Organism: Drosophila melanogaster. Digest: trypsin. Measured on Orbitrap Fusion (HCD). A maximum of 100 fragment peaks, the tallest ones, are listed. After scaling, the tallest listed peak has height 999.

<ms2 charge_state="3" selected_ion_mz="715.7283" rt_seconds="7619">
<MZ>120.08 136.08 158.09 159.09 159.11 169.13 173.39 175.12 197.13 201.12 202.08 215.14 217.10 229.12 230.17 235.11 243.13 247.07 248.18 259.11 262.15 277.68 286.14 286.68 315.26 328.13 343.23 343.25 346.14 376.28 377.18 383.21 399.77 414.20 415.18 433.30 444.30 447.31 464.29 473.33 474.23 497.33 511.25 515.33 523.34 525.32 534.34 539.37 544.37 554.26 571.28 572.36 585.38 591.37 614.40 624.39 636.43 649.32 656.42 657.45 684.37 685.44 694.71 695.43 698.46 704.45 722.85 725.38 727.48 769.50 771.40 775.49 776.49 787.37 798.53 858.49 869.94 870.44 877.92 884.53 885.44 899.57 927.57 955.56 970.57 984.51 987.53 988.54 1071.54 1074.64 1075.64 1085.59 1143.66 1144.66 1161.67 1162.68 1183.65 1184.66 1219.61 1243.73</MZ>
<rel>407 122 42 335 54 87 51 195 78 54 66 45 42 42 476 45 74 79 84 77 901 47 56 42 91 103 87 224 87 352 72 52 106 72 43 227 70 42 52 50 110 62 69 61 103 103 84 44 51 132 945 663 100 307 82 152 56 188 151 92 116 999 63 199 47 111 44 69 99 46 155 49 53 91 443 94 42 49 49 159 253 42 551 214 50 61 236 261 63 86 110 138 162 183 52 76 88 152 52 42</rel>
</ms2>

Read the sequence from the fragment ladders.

Charge 3+ and m/z 715.7283 put the neutral mass of the precursor at 2144.163 Da.

Reading from the C-terminal end, the y series starts at water plus a proton (19.018):
y1 175.12: +156.10 = R
y2 262.15: +87.03 = S
y3 377.18: +115.03 = D
y4 474.23: +97.05 = P
y5 571.28: +97.05 = P
y6 684.37: +113.09 = L/I
y7 771.40: +87.03 = S
y8 885.44: +114.04 = N
y9 984.51: +99.07 = V
y10 1071.54: +87.03 = S
Remainder from the last y ion to MH+: 1073.63 = a stretch of undetermined residues

The b-ion series, read from the N-terminus, with a start of 1.007 (one proton):
b1 343.25: +342.24 = L/I with the terminal +229.16
b2 444.30: +101.05 = T
b3 572.36: +128.06 = Q
b4 685.44: +113.08 = L/I
b5 798.53: +113.09 = L/I
b6 927.57: +129.04 = E
b7 1074.64: +147.07 = F
b8 1161.67: +87.03 = S

The peptide comes out as (+229.16)-ITQIIEFSVNSLPPDSR, calculated mass 2144.168 Da. The ladders do not distinguish L from I.

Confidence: 99%
Ions assigned: b4 at 685.44, y5 at 571.28, y2 at 262.15, b3 at 572.36, b6 at 927.57, intact tag at 230.17, b5 at 798.53, imm(F) at 120.08, y8 at 885.44, b1 at 343.25, y1 at 175.12, b8-H2O M+1 at 1144.66, b8-H2O at 1143.66, y7 at 771.40, y5-NH3 at 554.26, y6 at 684.37, b7 M+1 at 1075.64, y4 at 474.23, a4 at 657.45, a1 at 315.26, b7 at 1074.64, int. IE at 243.13, y3 at 377.18, b2 at 444.30, int. NS at 202.08, y10 at 1071.54, y9 at 984.51, y5^2+ at 286.14, int. SL at 201.12, b8 at 1161.67, a3 at 544.37, int. IE-CO at 215.14, int. FS at 235.11, a6 at 899.57, y1-NH3 at 158.09, int. FS-H2O at 217.10